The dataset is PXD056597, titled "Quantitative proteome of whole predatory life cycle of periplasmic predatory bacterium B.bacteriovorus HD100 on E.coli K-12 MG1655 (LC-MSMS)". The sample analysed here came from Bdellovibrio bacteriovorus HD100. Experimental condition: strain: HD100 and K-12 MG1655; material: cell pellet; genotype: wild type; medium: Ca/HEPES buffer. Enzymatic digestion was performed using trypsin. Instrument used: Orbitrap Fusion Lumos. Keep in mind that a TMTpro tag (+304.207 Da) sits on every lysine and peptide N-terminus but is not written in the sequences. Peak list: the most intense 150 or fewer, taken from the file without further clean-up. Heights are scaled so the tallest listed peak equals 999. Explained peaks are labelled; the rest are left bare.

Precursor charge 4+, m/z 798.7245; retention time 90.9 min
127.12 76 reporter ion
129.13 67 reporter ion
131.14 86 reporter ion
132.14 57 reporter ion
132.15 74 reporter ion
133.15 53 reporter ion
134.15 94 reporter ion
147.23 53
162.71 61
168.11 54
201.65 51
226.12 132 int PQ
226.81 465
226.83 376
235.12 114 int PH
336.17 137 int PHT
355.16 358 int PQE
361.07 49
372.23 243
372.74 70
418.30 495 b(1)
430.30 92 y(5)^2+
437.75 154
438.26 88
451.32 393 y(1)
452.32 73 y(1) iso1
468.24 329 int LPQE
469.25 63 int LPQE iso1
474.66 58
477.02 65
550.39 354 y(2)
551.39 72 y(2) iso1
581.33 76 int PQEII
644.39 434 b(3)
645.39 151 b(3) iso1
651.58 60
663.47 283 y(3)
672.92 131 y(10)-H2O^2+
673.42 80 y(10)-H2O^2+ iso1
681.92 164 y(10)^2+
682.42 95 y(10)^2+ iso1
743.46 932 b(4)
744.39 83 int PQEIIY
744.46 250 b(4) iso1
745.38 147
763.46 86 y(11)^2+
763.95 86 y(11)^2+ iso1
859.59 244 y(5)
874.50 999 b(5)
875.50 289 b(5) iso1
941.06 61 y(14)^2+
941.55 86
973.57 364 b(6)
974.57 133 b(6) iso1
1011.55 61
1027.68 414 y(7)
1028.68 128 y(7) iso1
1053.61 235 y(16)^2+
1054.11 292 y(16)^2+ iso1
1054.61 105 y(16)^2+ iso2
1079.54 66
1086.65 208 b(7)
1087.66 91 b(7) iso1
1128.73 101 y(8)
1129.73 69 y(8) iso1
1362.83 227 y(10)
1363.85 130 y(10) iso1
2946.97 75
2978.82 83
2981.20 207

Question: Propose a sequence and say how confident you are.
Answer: LPEVMVLPQEIIYPHTPAPVIVK
Confidence: confident

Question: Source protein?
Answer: Abasic site processing protein (Bd1902, Q6MLV2), residues 23 to 45.

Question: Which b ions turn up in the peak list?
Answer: b1, b3, b4, b5, b6 and b7.

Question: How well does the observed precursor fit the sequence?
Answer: Calculation gives m/z 798.7245, hence an error of 0.0 ppm.